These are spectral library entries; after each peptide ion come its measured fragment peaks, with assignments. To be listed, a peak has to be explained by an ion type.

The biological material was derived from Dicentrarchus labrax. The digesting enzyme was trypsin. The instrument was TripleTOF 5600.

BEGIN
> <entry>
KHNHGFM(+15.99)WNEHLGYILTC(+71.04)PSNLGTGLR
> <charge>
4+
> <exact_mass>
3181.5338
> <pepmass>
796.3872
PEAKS
• (110.070, 7) Imm-H
• (136.075, 10) Imm-Y
• (175.119, 13) y1
• (249.139, 11) b2-NH3
• (266.161, 8) b2
• (345.221, 10) y3
• (380.197, 8) b3
• (446.267, 13) y4
• (503.292, 100) y5
• (517.255, 15) b4
• (544.777, 24) y10^2+
• (616.375, 56) y6
• (730.422, 59) y7
• (817.449, 61) y8
• (896.489, 24) y9-H2O
• (897.481, 42) y9-NH3
• (914.506, 38) y9
• (1088.540, 43) y10
• (1172.586, 6) y11-NH3
• (1189.593, 22) y11
• (1297.565, 9) b10
• (1434.602, 17) b11
• (1547.713, 7) b12
• (1604.712, 16) b13
• (1767.786, 45) b14
• (1816.862, 13) b15-CH4SO
• (1880.855, 57) b15
• (1993.953, 44) b16
• (2076.979, 58) b17-H2O
• (2095.003, 40) b17
• (2251.041, 11) b18-H2O
• (2269.031, 28) b18
END
Est. probability: 0.99

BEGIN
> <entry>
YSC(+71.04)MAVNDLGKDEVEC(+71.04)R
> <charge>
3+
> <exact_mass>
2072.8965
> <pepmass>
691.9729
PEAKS
• (102.057, 5) Imm-E
• (136.075, 27) Imm-Y
• (175.122, 5) y1
• (223.104, 35) a2
• (251.103, 23) b2
• (262.084, 14) SC(+71.04) internal
• (349.165, 18) y2
• (407.139, 48) b3-H2O
• (425.149, 11) b3
• (464.164, 7) SC(+71.04)MA internal
• (478.210, 11) y3
• (503.741, 14) y8^2+
• (556.192, 9) b4
• (577.280, 21) y4
• (608.612, 39) y15^3+
• (706.314, 21) y5
• (724.344, 25) y12^2+
• (759.874, 63) y13^2+
• (821.340, 43) y6
• (825.388, 65) y14^2+
• (912.420, 100) y15^2+
• (955.927, 51) y16^2+
• (1006.457, 43) y8
• (1234.583, 10) y10
• (1331.585, 9) y11-NH3
• (1348.617, 14) y11
• (1430.654, 7) y12-NH3
• (1447.705, 5) y12
END
Est. probability: 0.99

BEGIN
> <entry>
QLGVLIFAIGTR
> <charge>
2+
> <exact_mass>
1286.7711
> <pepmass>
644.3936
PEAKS
• (214.156, 15) a2
• (224.140, 6) b2-H2O
• (242.153, 13) b2
• (281.158, 8) b3-H2O
• (380.232, 18) b4-H2O
• (381.211, 36) b4-NH3
• (398.243, 11) b4
• (493.311, 5) b5-H2O
• (494.292, 20) b5-NH3
• (517.305, 19) y5
• (607.379, 8) b6-NH3
• (647.358, 5) y6-NH3
• (664.378, 62) y6
• (759.440, 3) y7-H2O
• (777.464, 51) y7
• (825.483, 6) b8-NH3
• (890.548, 100) y8
• (989.628, 9) y9
• (1046.632, 85) y10
• (1159.717, 5) y11
END
Est. probability: 0.99

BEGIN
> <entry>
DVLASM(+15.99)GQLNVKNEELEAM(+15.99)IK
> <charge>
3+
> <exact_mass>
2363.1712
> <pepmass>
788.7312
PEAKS
• (129.104, 5) y1-H2O
• (187.109, 28) a2
• (215.103, 50) b2
• (328.186, 51) b3
• (399.229, 14) b4
• (414.275, 6) y4-CH4SO
• (478.271, 6) y4
• (486.255, 6) b5
• (607.313, 13) y5
• (610.808, 13) y10^2+
• (660.346, 4) y11^2+
• (690.315, 4) b7
• (717.374, 47) y12^2+
• (720.401, 10) y6
• (773.912, 13) y13^2+
• (834.456, 5) y15-CH4SO^2+
• (849.451, 14) y7
• (866.443, 25) y15^2+
• (931.458, 8) b9
• (939.963, 24) y16^2+
• (978.483, 6) y8
• (983.488, 100) y17^2+
• (1010.499, 6) y18-NH3^2+
• (1019.007, 73) y18^2+
• (1028.530, 8) y9-CH4SO
• (1045.500, 7) b10
• (1075.552, 35) y19^2+
• (1092.531, 18) y9
• (1144.549, 7) b11
• (1203.608, 2) y10-NH3
• (1220.624, 12) y10
• (1322.709, 2) b13-CH4SO
• (1369.703, 4) b13-NH3
• (1433.742, 7) y12
END
Est. probability: 0.99